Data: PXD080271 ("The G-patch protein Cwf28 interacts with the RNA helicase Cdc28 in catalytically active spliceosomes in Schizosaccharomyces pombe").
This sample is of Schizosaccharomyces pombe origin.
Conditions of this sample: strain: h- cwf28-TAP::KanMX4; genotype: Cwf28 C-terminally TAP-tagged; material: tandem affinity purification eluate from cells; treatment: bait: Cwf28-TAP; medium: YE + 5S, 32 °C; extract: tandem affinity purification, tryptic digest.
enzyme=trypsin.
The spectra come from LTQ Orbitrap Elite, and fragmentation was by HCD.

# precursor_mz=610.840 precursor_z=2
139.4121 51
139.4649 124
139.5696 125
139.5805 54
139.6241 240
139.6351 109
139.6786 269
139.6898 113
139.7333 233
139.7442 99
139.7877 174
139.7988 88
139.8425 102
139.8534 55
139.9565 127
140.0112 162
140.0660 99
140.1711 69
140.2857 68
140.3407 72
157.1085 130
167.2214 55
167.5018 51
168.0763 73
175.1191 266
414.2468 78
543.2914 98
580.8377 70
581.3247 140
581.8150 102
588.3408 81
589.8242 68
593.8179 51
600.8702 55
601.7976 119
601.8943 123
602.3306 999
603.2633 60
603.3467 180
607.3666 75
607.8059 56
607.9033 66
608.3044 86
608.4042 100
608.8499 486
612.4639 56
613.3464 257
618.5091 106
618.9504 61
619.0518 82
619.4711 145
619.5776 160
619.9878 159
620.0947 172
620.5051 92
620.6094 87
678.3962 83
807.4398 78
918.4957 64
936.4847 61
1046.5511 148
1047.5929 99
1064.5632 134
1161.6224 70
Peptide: RKEEVLYQR - 0.99
Mods: none; Chemical formula: C53H89N17O16; Theoretical neutral mass: 1219.6673 Da; Intensity explained: 26%; Backbone bonds with an ion: 6 of 8; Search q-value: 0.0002; Taxon: Schizosaccharomyces pombe; Order not fixed by the main ion series: V5-Y7
Identified fragments: [(157.1085, "y1-H2O"), (175.1191, "y1"), (414.2468, "b3"), (543.2914, "b4"), (602.3306, "parent-NH3++"), (678.3962, "y5"), (807.4398, "y6"), (918.4957, "b7"), (936.4847, "y7"), (1046.5511, "b8"), (1064.5632, "y8")]